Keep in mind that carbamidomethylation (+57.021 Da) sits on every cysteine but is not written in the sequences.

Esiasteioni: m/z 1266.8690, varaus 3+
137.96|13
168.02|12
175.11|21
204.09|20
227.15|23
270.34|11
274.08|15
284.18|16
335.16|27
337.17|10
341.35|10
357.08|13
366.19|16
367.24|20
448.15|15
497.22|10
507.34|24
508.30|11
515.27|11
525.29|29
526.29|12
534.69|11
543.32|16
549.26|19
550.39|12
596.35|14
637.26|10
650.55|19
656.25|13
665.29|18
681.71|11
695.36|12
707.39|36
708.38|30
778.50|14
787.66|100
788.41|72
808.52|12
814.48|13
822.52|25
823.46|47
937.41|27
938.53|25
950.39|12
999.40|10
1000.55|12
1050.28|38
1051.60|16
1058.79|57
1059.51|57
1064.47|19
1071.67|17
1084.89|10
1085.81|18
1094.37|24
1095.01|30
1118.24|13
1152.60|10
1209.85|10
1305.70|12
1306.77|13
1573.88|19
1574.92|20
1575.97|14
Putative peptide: unidentified
Observed mass: 3797.585 Da

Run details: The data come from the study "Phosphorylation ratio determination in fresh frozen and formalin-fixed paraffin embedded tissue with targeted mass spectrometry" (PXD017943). Derived from Homo sapiens. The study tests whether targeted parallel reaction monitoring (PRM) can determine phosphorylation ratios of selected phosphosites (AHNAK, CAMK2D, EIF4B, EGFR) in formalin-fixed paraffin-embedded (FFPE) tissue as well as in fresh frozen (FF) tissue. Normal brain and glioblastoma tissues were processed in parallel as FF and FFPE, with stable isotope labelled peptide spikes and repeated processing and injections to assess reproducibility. The sample: material: formalin-fixed paraffin-embedded brain tissue; clinical group: glioblastoma multiforme. Instrument: Orbitrap Fusion Lumos. Fragment masses are of low resolution, good to about 0.5 m/z.